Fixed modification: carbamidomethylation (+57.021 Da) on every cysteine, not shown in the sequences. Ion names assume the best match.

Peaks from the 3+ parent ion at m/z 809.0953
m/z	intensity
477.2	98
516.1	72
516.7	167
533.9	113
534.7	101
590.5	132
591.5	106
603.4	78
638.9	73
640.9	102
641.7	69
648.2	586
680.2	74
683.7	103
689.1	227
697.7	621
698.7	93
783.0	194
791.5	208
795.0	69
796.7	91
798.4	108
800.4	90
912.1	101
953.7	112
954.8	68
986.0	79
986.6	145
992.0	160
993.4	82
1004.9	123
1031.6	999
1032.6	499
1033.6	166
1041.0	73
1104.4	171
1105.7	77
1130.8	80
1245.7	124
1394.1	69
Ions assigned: 603.4 y6, 1031.6 y10, 1245.7 y12 +DV, 680.2 y13++ +L, 953.7 b10, 533.9 b11++ +L, 590.5 b12++ +L, 648.2 b13++ +D, 1394.1 b14 +V, 697.7 b14++, 1004.9 b20++, 1104.4 b22++ +AQ, 638.9 b13-H2O++, 954.8 b10 isotope, 1032.6 y10 isotope
Candidate sequences:
#1 RLVGQGATAVLLDVPDSEGEAQAK at M+1 | 0.40
Neutral mass: 2424.264 Da (M+1 peak)

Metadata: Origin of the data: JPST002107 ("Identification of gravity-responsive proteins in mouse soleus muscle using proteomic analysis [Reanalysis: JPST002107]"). The sample originates from Mus musculus. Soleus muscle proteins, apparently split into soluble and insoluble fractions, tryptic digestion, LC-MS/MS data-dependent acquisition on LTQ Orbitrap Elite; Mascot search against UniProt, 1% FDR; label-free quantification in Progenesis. The proteins underwent trypsin digestion. MS2 spectra: CID, acquired on LTQ Orbitrap Elite. Expect fragment mass errors of up to 0.5 m/z.